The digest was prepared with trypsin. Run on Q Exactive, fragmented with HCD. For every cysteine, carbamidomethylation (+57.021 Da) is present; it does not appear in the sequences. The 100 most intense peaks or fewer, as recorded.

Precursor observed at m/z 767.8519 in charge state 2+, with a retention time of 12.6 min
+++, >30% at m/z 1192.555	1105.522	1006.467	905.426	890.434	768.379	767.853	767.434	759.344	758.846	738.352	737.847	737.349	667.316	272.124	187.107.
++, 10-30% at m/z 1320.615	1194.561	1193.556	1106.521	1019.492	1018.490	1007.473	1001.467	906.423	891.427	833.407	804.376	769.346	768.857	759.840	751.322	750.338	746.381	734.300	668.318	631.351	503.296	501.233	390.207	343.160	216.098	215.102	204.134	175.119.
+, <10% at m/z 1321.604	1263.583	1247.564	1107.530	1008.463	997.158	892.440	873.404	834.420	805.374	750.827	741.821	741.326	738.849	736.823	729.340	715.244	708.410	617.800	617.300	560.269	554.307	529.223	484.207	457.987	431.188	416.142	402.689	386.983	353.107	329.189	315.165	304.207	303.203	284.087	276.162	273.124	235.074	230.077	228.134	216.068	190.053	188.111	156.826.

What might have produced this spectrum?
  DVGASSQGSDQINTR, fairly confident, 90%

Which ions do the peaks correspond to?
890.434 -> y8 | 767.853 -> precursor^2+ | 1192.555 -> y11 | 272.124 -> b3 | 1105.522 -> y10 | 759.344 -> precursor-NH3^2+ | 758.846 -> precursor-H2O^2+ | 187.107 -> a2 | 1193.556 -> y11 13C | 1106.521 -> y10 13C | 390.207 -> y3 | 1018.490 -> y9 | 631.351 -> y5 | 215.102 -> b2 | 343.160 -> b4 | 1320.615 -> y13 | 746.381 -> y6 | 833.407 -> y7 | 175.119 -> y1 | 216.098 -> int(SQ) | 1001.467 -> y9-NH3 | 501.233 -> y9-NH3^2+ | 1019.492 -> y9 13C | 503.296 -> y4 | 1194.561 -> y11 13C2 | 759.840 -> precursor-NH3^2+ 13C | 315.165 -> a4 | 1107.530 -> y10 13C2 | 1263.583 -> y12 | 276.162 -> y2 | 729.340 -> y6-NH3 | 873.404 -> y8-NH3 | 228.134 -> int(IN) | 188.111 -> a2 13C

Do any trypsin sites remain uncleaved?
Count: 0.